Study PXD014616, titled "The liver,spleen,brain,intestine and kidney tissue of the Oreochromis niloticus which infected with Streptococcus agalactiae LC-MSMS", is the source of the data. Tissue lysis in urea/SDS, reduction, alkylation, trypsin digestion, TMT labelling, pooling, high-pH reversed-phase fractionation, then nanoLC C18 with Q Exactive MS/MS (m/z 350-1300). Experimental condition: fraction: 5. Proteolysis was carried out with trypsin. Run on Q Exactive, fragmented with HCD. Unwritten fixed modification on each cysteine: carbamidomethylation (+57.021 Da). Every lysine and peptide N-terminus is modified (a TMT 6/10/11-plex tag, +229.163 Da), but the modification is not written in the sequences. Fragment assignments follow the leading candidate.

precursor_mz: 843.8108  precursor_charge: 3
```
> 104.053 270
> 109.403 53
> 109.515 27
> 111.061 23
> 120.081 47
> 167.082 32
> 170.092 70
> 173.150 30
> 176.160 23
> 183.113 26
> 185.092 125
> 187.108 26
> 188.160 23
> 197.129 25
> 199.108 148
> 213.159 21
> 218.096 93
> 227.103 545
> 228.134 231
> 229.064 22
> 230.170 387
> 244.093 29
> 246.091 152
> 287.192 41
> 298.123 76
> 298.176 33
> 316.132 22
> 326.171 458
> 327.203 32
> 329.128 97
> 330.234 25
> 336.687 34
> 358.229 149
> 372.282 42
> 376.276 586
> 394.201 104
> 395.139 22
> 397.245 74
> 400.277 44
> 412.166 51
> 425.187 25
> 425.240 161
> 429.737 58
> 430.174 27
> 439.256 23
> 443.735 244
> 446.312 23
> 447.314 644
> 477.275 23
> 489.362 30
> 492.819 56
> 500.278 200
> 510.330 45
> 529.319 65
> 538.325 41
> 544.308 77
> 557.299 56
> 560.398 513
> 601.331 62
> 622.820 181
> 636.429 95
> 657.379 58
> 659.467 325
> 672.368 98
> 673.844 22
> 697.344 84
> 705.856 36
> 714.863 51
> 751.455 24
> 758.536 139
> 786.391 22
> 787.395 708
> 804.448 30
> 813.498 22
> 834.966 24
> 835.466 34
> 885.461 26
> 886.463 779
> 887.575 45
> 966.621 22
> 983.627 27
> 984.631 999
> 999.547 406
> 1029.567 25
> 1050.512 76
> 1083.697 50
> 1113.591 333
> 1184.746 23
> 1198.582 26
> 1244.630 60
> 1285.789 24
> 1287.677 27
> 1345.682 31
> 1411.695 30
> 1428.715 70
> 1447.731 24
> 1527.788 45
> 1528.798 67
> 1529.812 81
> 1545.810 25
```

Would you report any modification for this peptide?
Nope.

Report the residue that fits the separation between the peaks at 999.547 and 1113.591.
gap=114.044; residue=asparagine (N); residue mass=114.043

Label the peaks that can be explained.
376.276 = y1 +K, 447.314 = y2 +A, 560.398 = y3 +L, 659.467 = y4 +V, 330.234 = y4^2, 758.536 = y5 +V, 887.575 = y6 +E, 984.631 = y7 +P, 492.819 = y7^2, 1083.697 = y8 +V, 1184.746 = y9 +T, 1285.789 = y10 +T, 358.229 = b1 +Q, 544.308 = b2 +W, 601.331 = b3 +G, 672.368 = b4 +A, 787.395 = b5 +D, 886.463 = b6 +V, 999.547 = b7 +I, 1113.591 = b8 +N, 1244.630 = b9 +M, 1345.682 = b10 +T, 966.621 = y7-H2O, 1428.715 = b11-H2O, 1527.788 = b12-H2O, 197.129 = VP internal, 199.108 = PE-CO internal, 213.159 = VI internal, 218.096 = NM-CO internal, 227.103 = PE internal, 228.134 = IN internal, 244.093 = GAD internal, 246.091 = NM internal, 298.176 = TVP internal, 326.171 = VPE internal, 327.203 = VIN internal, 425.240 = VPEV internal, 430.174 = WGAD internal, 538.325 = PEVVL internal, 104.053 = Imm-M, 230.170 = intact tag, 1528.798 = b12-H2O+i, 1529.812 = b12-H2O+2i

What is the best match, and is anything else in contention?
QWGADVINMTTVPEVVLAK (prob. 99%)

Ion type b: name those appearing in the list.
b1, b2, b3, b4, b5, b6, b7, b8, b9 and b10.

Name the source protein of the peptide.
S-methyl-5'-thioadenosine phosphorylase (MTAP, A0A669DRS7), residues 210 to 228.

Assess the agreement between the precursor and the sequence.
That is an error of +1.1 ppm, since the calculated m/z is 843.8099.